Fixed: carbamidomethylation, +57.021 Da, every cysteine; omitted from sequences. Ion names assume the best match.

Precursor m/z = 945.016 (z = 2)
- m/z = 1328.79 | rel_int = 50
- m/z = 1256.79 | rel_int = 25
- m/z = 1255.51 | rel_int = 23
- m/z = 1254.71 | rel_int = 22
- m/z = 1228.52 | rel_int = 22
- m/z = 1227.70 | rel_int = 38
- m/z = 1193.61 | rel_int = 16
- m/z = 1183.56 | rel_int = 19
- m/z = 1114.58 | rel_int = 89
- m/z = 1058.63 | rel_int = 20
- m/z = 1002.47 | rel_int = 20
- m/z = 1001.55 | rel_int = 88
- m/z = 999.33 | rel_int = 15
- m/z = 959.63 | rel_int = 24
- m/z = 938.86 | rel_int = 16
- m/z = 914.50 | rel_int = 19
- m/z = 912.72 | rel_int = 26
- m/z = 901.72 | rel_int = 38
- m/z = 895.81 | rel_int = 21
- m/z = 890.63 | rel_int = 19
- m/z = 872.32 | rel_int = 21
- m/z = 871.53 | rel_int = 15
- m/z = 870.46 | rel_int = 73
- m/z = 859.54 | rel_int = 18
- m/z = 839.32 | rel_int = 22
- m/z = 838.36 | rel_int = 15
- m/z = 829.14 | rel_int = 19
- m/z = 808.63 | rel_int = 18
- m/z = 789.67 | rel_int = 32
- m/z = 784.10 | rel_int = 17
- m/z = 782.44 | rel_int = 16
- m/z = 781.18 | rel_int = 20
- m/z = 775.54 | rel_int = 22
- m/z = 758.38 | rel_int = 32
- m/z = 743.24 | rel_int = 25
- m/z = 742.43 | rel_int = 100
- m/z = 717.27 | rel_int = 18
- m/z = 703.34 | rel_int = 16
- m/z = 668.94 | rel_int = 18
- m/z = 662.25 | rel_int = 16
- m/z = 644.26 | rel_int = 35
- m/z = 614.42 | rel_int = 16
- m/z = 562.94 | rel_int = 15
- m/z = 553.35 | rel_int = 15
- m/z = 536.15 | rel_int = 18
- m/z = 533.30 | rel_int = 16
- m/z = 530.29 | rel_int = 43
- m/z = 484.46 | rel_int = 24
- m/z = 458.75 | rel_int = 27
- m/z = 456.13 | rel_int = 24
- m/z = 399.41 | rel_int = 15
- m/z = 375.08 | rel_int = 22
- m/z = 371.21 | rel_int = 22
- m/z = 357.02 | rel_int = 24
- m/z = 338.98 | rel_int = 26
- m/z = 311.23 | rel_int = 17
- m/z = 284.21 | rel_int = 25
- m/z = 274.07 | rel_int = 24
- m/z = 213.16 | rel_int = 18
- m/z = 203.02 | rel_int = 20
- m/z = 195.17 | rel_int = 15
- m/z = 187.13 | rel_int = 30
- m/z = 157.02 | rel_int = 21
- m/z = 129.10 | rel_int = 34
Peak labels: 530.29 [y4]; 742.43 [y6 +PD]; 870.46 [y7 +K]; 1001.55 [y8 +M]; 1114.58 [y9 +L]; 1227.70 [y10 +I]; 1328.79 [y11 +T]; 758.38 [y12^2 +W]; 375.08 [b3 +LCT]; 662.25 [b5 +WT]; 157.02 [y1-18]; 357.02 [b3-18]; 644.26 [b5-18]; 533.30 [a4]; 274.07 [b2 or y2]; 808.63 [y13^2 or b13^2]; 743.24 [y6 M+1]; 871.53 [y7 M+1]; 1002.47 [y8 M+1]; 1228.52 [y10 M+1]
Possible sequences:
- LCTWTILMKPDQKVR [almost certain]
PTMs: only the fixed ones
Share of listed intensity explained: 46%
Termini: one end was not made by the enzyme

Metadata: Sample from Sus scrofa domesticus. Extracellular vesicles isolated by differential ultracentrifugation and 0.22 µm filtration; lysed in 8 M urea, trypsin digested; nano-LC C18 75 min gradient on UltiMate 3000 coupled to Orbitrap Fusion Lumos, positive mode, data-dependent acquisition. Conditions of this sample: strain: Duroc; material: seminal plasma extracellular vesicles; method: nano-LC C18, Orbitrap Fusion Lumos, positive mode, data-dependent acquisition. Protein digestion was performed with trypsin. The experiment used HCD for fragmentation. Fragment tolerance: 0.5 m/z.